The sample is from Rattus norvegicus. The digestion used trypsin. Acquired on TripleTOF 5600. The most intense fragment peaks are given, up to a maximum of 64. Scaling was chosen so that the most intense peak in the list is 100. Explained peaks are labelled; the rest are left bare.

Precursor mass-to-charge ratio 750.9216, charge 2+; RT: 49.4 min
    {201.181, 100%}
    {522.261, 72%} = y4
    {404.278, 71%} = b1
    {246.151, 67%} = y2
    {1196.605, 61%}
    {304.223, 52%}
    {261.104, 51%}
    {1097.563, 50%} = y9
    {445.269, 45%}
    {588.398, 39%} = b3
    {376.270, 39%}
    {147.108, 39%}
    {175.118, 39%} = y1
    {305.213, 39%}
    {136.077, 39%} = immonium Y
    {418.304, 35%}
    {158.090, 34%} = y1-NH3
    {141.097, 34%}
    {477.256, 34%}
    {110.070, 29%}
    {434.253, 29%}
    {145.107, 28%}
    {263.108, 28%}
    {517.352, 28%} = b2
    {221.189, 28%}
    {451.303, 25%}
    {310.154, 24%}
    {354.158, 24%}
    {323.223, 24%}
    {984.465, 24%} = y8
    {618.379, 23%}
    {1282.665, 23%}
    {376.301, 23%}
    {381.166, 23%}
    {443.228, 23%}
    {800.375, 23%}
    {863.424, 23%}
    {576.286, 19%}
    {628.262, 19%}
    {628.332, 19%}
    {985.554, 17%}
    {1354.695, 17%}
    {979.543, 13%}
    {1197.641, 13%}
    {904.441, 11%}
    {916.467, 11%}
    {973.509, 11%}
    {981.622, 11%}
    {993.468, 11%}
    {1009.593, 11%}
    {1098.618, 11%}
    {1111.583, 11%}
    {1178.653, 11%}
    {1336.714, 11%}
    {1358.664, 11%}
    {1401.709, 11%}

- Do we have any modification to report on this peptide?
  Yes. Modification entry: an iTRAQ 8-plex tag on the N-terminus.

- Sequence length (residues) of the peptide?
  Residues: 10.

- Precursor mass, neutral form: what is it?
  Evaluating 2 × (m/z − 1.00728) gives 1499.829 Da.

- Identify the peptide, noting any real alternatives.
  (+304.21)-VIALYDFEAR
Match confidence: 99%
Next best: none

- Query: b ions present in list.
  b1, b2 and b3.

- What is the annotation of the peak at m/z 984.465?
  m/z 984.465 represents y8, namely the last 8 residues (ALYDFEAR), charge 1+.

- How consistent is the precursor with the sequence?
  A theoretical m/z of 750.9218 puts the error at -0.3 ppm.

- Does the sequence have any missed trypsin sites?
  No, none.